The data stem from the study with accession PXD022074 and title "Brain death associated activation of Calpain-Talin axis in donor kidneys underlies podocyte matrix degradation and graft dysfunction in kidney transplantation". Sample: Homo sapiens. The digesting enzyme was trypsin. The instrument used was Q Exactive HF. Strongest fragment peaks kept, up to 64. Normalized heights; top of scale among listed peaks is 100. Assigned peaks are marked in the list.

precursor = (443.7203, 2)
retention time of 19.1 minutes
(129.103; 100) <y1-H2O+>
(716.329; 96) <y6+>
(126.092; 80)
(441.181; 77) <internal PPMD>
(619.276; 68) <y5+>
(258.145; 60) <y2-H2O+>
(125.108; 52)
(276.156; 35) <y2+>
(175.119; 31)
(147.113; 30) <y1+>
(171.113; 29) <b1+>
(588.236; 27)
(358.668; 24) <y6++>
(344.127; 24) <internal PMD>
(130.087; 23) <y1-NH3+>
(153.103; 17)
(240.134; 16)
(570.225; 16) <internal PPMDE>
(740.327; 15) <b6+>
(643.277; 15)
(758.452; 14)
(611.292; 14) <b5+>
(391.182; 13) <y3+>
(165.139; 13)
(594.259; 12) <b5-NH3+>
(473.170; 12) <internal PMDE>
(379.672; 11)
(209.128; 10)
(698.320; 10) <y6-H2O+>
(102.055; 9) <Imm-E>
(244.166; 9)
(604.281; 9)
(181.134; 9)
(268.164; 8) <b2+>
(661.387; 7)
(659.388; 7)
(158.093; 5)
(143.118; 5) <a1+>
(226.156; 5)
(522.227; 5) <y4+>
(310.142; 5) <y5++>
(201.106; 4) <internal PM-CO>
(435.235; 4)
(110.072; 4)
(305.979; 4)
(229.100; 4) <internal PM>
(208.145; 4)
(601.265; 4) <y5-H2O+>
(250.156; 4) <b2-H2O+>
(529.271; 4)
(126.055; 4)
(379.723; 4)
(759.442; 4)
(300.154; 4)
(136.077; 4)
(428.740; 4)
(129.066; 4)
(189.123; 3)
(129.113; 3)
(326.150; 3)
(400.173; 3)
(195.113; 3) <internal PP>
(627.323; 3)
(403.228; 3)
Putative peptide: [Acetyl]-KPPMDEK
Probability correct: 90%
Modifications: acetylation on the N-terminus
Chemical formula: C38H63N9O13S
Theoretical neutral mass: 885.4266 Da
Error: -0.6 ppm
Matched intensity: 64%
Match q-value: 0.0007
Observed mass: 885.426 Da
Order not fixed by the main ion series: none